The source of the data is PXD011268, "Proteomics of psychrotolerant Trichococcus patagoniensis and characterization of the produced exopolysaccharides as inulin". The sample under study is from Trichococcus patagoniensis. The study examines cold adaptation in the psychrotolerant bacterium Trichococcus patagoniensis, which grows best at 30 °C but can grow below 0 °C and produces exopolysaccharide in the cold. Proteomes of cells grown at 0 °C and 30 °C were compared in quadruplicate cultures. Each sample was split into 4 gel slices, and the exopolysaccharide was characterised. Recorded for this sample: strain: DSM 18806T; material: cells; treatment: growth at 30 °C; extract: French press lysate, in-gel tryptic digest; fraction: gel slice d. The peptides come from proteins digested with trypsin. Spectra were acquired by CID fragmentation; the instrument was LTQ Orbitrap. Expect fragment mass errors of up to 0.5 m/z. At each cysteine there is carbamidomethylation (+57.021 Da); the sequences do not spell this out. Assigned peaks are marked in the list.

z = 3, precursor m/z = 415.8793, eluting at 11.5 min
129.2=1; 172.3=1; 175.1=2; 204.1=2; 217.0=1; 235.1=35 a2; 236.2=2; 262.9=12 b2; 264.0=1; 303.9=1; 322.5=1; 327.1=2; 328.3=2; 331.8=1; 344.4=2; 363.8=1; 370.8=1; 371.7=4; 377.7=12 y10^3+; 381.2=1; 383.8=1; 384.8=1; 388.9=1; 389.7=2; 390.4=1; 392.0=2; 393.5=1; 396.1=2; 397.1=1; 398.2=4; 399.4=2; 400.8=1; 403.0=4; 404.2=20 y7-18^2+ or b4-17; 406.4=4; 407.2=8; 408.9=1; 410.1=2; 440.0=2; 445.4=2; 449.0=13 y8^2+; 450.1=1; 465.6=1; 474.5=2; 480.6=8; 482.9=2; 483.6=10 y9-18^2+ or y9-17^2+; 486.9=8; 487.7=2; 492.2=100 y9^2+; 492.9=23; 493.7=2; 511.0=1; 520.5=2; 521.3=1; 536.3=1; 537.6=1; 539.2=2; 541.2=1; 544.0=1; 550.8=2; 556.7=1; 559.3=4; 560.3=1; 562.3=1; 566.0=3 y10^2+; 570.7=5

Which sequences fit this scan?
DFSAHQDKGLK
Conf.: very high, 99%

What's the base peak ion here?
At m/z 492.2 the ion is y9^2+, which denotes the last 9 residues (SAHQDKGLK), charge 2+.

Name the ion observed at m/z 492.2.
Ion: y9^2+. m/z: 492.2. Corresponds to the last 9 residues (SAHQDKGLK), charge 2+.